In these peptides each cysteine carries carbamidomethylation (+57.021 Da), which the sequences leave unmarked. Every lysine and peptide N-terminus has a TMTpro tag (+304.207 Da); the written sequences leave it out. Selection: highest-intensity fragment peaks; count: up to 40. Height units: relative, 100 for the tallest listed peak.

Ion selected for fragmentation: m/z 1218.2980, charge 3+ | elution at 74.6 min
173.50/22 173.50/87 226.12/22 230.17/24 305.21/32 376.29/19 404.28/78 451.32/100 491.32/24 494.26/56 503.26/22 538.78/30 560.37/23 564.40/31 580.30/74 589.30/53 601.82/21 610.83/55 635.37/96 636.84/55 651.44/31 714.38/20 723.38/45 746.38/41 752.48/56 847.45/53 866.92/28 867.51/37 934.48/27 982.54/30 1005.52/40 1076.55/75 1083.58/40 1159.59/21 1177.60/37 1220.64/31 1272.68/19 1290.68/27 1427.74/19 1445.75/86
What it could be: {"VSGSPDSAATLNSEEFVLVPQHTDDTSIK": "99%"}
Formula: C146[13C]14H256N36[15N]4O56
Monoisotopic mass: 3651.8765 Da
Matched intensity: 69%
From protein: RAB GTPase activating protein 1-like (Rabgap1l, A0A8I6AXS5)
Protein positions: 10-38
Precursor neutral mass: 3651.872 Da
Order not fixed by the main ion series: G3-S4, P5-D6, N12-V19, P20-Q21
Fragment matches: internal PQ 226.12 | whole tag 305.21 | a_1 376.29 | b_1 404.28 | y_1 451.32 | b_2 491.32 | y_2 564.40 | y_8-H2O++ 601.82 | y_8++ 610.83 | b_4 635.37 | y_3 651.44 | y_10-H2O++ 714.38 | y_10++ 723.38 | y_4 752.48 | b_6 847.45 | y_5 867.51 | b_7 934.48 | y_6 982.54 | b_8 1005.52 | b_9 1076.55 | y_7 1083.58 | b_10-H2O 1159.59 | b_10 1177.60 | y_8 1220.64 | b_11-H2O 1272.68 | b_11 1290.68 | y_10-H2O 1427.74 | y_10 1445.75

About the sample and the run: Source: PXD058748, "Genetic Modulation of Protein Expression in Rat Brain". The sample originates from Rattus norvegicus. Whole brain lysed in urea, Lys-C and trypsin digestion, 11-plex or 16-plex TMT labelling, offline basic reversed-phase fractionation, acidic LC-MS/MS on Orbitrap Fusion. Experimental condition: material: whole brain. The protease here was trypsin. Fragmentation: HCD; instrument: Orbitrap Fusion.